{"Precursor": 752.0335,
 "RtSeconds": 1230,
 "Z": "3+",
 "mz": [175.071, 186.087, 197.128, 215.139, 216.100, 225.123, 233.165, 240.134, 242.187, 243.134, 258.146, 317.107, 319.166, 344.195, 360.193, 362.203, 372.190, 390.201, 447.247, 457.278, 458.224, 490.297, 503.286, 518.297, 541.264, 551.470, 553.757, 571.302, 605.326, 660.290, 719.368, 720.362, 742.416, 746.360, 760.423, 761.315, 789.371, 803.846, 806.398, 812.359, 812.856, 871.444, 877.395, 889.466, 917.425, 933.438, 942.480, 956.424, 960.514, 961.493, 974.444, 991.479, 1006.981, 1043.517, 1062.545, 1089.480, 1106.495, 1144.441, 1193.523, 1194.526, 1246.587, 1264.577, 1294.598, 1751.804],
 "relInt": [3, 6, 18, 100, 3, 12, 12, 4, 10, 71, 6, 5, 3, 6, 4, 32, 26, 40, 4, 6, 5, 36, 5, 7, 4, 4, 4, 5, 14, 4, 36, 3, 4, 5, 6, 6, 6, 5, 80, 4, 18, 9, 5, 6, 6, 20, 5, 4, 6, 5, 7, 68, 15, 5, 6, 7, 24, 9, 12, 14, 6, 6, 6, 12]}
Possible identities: {"ELFLKEEATSDGQSNDKSQK": "99%"}
Modifications: none
Molecular formula: C94H152N26O38
Precursor mass error: +1.1 ppm
Matched intensity: 73%
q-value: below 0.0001
Organism: Sordaria macrospora
Observed mass: 2253.079 Da
Order taken from the database: E1-L2, T9-S10, G12-Q13, S18-K20
Peak identities: 186.087 = internal GQ, 215.139 = a2, 216.100 = internal QS, 225.123 = b2-H2O, 242.187 = internal LK, 243.134 = b2, 258.146 = y2-NH3, 317.107 = internal SND, 344.195 = y3-H2O, 362.203 = y3, 372.190 = b3-H2O, 390.201 = b3, 458.224 = internal KEEA, 490.297 = y4, 503.286 = b4, 518.297 = internal FLKE, 553.757 = y10²⁺, 605.326 = y5, 719.368 = y6, 742.416 = b6-H2O, 746.360 = precursor-NH3³⁺, 760.423 = b6, 789.371 = y7-NH3, 803.846 = y15-NH3²⁺, 806.398 = y7, 812.359 = y15²⁺, 889.466 = b7, 917.425 = y8-NH3, 974.444 = y9-NH3, 991.479 = y9, 1089.480 = y10-NH3, 1246.587 = b11-NH3, 1294.598 = y12, 1751.804 = y16

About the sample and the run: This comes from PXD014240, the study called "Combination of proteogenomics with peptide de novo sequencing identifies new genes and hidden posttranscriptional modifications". The material is from Sordaria macrospora. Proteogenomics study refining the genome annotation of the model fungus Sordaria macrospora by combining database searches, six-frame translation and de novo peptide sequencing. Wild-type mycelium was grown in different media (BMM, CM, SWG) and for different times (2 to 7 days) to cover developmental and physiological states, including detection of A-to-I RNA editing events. Sample details: strain: R19027 (wild type); genotype: wild type; genome: PRJNA391581; material: mycelium; time: 7 days; medium: BMM liquid medium; method: trypsin digestion, pH 8. Proteolysis: trypsin.